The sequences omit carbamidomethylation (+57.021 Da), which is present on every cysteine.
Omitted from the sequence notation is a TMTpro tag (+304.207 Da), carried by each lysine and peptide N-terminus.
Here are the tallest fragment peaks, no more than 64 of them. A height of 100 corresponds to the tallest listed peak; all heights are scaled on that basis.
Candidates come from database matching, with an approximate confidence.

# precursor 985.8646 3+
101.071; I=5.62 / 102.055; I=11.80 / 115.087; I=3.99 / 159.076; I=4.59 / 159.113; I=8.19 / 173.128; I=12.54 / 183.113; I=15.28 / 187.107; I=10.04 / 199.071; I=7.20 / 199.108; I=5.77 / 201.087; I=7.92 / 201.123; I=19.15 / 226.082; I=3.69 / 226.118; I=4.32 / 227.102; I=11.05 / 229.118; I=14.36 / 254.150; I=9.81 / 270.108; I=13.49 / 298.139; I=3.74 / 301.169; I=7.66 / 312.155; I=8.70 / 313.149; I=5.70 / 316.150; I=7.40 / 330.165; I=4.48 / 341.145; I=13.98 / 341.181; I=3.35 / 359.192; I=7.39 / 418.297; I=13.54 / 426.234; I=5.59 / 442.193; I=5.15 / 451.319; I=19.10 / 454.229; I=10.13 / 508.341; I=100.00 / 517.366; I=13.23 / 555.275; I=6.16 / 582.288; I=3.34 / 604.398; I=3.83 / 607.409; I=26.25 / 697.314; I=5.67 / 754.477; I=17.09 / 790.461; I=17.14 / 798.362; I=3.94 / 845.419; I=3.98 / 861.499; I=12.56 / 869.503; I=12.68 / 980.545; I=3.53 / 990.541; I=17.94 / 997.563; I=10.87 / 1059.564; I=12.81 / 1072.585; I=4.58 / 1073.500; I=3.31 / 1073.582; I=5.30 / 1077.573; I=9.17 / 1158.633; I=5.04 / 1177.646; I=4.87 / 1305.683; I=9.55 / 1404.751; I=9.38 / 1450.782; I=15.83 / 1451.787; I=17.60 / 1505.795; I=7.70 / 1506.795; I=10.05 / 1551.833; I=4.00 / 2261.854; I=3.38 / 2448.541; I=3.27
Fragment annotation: y2 = 508.341, y3 = 607.409, int VT = 201.123, y1 = 451.319, b7 = 990.541, y10 iso1 = 1451.787, b5 = 790.461, y4 = 754.477, y10 = 1450.782, int VT-H2O = 183.113, int VE = 229.118, int PEN = 341.145, b1 = 418.297, b2 = 517.366, b8-H2O = 1059.564, y5 = 869.503, b6 = 861.499, int VT-CO = 173.128, imm E = 102.055, int PE = 227.102, y6 = 997.563, int PENL = 454.229, b12 iso1 = 1506.795, int VS = 187.107, b10 = 1305.683, b11 = 1404.751, b8 = 1077.573, int EVT-H2O = 312.155, int VS-CO = 159.113, int EA = 201.087, b12 = 1505.795, int ESV = 316.150, int TP = 199.108, int PENLQD = 697.314, imm Q = 101.071, int TPEN = 442.193, b9-H2O = 1158.633, int EVT = 330.165, y11 = 1551.833, b3 = 604.398, int ESV-H2O = 298.139, int PENLQ = 582.288
Hits: {"IVSGEAESVEVTPENLQDFVGK": "very strong, 99%"}
Modified residues: only the fixed ones
Formula: C118[13C]14H213N27[15N]4O44
Calculated mass: 2954.5734 Da
Precursor mass error: -0.5 ppm
Cleavages seen: 16 of 21
From protein: Lon protease homolog, mitochondrial (LONP1, P36776)
Location: 727-748
Precursor neutral mass: 2954.572 Da
Order not shown by the fragments: G4-E5, V9-E10, P13-L16

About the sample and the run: The biological material was derived from Homo sapiens. Conditions of this sample: run type: fraction series; extract: whole proteome (no phospho-enrichment); tmt channels: vehicle (DMSO) or ALK inhibitor (AL1), monoculture or coculture with fibroblasts, 4 replicates each; fraction: 11. Peptides were generated by digestion with trypsin. Peptides were fragmented with HCD and the spectra were recorded on Q Exactive.